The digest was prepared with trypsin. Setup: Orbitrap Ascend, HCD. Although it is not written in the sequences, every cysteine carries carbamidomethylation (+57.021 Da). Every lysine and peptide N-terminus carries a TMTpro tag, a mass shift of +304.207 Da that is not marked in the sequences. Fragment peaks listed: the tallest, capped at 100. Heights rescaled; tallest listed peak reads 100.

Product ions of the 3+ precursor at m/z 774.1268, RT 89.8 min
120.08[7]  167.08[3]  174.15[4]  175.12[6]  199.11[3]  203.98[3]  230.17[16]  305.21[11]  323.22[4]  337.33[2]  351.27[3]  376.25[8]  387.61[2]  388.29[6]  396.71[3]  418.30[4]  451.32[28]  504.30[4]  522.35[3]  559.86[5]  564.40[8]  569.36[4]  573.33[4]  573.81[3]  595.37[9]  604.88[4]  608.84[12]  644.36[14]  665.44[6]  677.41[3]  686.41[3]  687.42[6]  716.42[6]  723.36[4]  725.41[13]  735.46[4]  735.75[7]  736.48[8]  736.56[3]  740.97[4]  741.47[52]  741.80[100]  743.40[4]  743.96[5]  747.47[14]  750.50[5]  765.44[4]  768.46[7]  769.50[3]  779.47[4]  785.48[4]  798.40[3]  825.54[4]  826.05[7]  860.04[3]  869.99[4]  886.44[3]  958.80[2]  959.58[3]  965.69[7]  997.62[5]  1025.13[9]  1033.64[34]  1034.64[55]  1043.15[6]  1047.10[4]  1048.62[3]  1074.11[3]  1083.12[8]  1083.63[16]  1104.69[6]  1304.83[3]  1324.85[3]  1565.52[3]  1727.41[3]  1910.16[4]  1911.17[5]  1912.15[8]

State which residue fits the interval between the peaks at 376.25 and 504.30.
They sit 128.05 apart, and that matches glutamine (Q) (residue mass 128.06).

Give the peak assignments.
{"whole tag": 305.21, "b1": 376.25, "y1": 451.32, "b2": 504.30, "b5-98(2+)": 559.86, "y2": 564.40, "b3-98": 573.33, "b6-98(2+)": 595.37, "b5(2+)": 608.84, "b6(2+)": 644.36, "y3": 665.44, "b4-98": 686.41, "b8-98(2+)": 687.42, "y4": 736.48, "precursor-98(3+)": 741.47, "precursor-98(3+) 13C": 741.80, "b9-98(2+)": 743.96, "precursor-17(3+)": 768.46, "b10-98(2+)": 779.47, "y10(2+)": 825.54, "y10(2+) 13C": 826.05, "y11-98(2+)": 860.04, "b11-18(2+)": 869.99, "y7": 1033.64, "y8": 1104.69}

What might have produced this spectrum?
AQS(ph)LKAPSIATIK
Reliability: 99%

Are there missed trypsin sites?
1, after K5.

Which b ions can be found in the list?
b1, b2, b5 and b6.

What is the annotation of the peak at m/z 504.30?
Assignment for m/z 504.30: b2, i.e. the first 2 residues (AQ), charge 1+.